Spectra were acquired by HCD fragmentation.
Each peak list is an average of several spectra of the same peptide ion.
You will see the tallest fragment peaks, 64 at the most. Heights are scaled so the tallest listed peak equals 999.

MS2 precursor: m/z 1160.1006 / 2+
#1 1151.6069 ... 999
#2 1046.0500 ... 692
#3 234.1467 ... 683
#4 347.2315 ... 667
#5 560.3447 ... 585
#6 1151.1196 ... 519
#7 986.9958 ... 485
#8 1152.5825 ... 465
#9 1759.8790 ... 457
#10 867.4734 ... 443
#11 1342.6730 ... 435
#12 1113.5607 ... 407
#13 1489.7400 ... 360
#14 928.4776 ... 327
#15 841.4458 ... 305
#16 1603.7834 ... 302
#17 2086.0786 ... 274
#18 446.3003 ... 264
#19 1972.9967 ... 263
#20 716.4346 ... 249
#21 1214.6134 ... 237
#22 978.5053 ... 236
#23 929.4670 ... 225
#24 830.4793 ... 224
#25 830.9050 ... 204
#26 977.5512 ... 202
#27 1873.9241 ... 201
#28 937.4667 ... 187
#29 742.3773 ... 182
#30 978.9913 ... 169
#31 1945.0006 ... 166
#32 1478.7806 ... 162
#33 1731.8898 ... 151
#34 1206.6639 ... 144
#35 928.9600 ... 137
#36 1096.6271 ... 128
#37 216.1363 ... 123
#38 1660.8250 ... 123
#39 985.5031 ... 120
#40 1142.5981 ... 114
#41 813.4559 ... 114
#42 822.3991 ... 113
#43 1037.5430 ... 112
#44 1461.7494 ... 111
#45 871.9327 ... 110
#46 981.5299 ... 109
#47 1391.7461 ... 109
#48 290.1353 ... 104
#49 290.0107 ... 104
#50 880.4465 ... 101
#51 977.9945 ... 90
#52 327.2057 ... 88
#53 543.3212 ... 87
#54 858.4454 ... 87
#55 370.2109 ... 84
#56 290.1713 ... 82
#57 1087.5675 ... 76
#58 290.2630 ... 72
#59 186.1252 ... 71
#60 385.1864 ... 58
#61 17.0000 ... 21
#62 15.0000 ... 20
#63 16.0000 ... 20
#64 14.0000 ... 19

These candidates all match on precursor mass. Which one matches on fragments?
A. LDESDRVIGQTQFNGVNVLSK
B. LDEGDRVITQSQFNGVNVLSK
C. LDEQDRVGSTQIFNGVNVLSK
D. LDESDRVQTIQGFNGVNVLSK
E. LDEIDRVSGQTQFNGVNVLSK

Option E. b and y ions that find a matching peak: 27 for A, 22 for B, 21 for C, 21 for D and 31 for E.

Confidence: almost certain
Peak labels: {"y2": 234.1467, "y3": 347.2315, "y4": 446.3003, "y5": 560.3447, "y7": 716.4346, "y8": 830.4793, "y9": 977.5512, "y11": 1206.6639, "y13": 1391.7461, "y14": 1478.7806, "y16++": 867.4734, "y18++": 981.5299, "y19++": 1046.0500, "b6": 742.3773, "b7": 841.4458, "b8": 928.4776, "b9": 985.5031, "b10": 1113.5607, "b11": 1214.6134, "b12": 1342.6730, "b13": 1489.7400, "b14": 1603.7834, "b15": 1660.8250, "b15++": 830.9050, "b16": 1759.8790, "b16++": 880.4465, "b17": 1873.9241, "b17++": 937.4667, "b18": 1972.9967, "b18++": 986.9958, "b19": 2086.0786, "y2-H2O": 216.1363, "y5-NH3": 543.3212, "y8-NH3": 813.4559, "y14-NH3": 1461.7494, "y19-NH3++": 1037.5430, "b15-NH3++": 822.3991, "b16-NH3++": 871.9327, "b17-NH3++": 928.9600, "b18-H2O++": 977.9945, "a16": 1731.8898, "a18": 1945.0006, "p-H2O++": 1151.1196, "p-NH3++": 1151.6069, "int(NVL)": 327.2057, "int(GVNV)": 370.2109, "int(NGVN)": 385.1864, "b17-NH3++ iso1": 929.4670}